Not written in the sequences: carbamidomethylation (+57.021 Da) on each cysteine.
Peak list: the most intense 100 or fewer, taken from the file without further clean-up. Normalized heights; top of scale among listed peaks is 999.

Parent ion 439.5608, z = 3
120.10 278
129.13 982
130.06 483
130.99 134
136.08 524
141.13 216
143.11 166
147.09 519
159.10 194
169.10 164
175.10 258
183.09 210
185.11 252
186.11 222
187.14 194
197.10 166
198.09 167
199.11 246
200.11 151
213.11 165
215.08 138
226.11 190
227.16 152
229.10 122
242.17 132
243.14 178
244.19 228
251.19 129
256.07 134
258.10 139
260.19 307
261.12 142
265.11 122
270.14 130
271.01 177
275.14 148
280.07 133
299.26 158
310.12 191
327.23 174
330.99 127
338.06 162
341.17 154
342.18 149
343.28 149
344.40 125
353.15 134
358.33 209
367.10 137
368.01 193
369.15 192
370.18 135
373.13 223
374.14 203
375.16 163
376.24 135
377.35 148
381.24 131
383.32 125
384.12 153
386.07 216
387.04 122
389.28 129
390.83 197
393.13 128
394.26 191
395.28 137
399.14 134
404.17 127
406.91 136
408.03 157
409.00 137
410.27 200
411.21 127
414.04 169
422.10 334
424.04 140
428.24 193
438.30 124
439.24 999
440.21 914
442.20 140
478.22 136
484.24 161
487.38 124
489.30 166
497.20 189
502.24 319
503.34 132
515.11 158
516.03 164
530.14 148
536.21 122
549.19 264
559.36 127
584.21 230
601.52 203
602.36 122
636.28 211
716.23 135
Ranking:
1) KN(deam)EDINIDNIK (prob. 0.80)
2) KNEDIN(deam)IDNIK (prob. 0.20)
Positional isomers that this scan does not fully resolve.
Measured neutral mass: 1315.661 Da
Identified fragments, assuming the first: 147.09 y1, 260.19 y2, 489.30 y4, 716.23 y6, 244.19 b2, 373.13 b3, 358.33 b6++, 129.13 y1-H2O

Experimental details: The sample originates from Plasmodium berghei anka. The sample: strain: ANKA. Fragment masses are of low resolution, good to about 0.5 m/z.